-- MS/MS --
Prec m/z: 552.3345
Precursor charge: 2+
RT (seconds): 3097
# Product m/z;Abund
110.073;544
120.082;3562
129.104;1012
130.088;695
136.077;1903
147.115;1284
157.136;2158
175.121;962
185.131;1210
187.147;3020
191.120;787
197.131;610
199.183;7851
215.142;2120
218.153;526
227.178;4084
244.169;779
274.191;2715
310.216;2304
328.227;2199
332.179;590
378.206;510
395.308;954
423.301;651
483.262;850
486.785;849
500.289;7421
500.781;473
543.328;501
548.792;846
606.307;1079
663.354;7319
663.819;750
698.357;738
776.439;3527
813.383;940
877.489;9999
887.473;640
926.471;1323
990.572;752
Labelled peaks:
ion	m/z
y1 +R	175.121
y2 +V	274.191
y4 +PE	500.289
y5 +Y	663.354
y5++	332.179
y6 +L	776.439
y7 +T	877.489
y8 +L	990.572
b2 +LL	227.178
b3 +T	328.227
y4-NH3	483.262
y8-H2O++	486.785
b3-H2O	310.216
b4-H2O	423.301
a2	199.183
precursor-H2O++	543.328
internal LT-CO	187.147
internal LT-H2O	197.131
internal LT	215.142
internal TLY	378.206
imm(Y)	136.077
Best candidate: LLTLYPEVR
Chance of being right: 99%
Next best: none close
PTMs: none
Elemental formula: C52H86N12O14
Theoretical neutral mass: 1102.6386 Da
Mass error: +14.3 ppm
Intensity explained: 75%

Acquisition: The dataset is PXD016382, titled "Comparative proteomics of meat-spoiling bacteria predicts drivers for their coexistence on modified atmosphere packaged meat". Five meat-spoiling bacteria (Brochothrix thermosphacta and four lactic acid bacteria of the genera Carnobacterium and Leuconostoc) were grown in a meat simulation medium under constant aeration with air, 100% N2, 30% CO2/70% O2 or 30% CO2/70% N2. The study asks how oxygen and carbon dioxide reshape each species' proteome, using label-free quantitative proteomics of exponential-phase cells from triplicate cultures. Sample conditions: material: bacterial cells; medium: meat simulation medium; time: exponential growth phase. The protease here was trypsin. Recorded with HCD fragmentation (instrument: Q Exactive HF-X).